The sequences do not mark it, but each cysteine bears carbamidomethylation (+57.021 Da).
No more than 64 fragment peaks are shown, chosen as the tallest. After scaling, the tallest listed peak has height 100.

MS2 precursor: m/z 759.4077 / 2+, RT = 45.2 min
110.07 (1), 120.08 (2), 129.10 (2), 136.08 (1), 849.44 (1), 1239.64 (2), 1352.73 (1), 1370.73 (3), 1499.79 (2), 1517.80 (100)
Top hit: [Acetyl]-AATRVQPSTREIF (0.90)
Modified residues: acetylation on the N-terminus | Molecular formula: C66H108N20O21 | Monoisotopic mass: 1516.7998 Da | Intensity explained: 91% | Neutral mass: 1516.801 Da
Annotated peaks: 120.08 is imm(F), 849.44 is y7, 1239.64 is b11, 1352.73 is b12, 1517.80 is prec

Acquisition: Sample source (organism): Mus musculus. Enzyme field: none; sample not digested. The measurements were made on Q Exactive.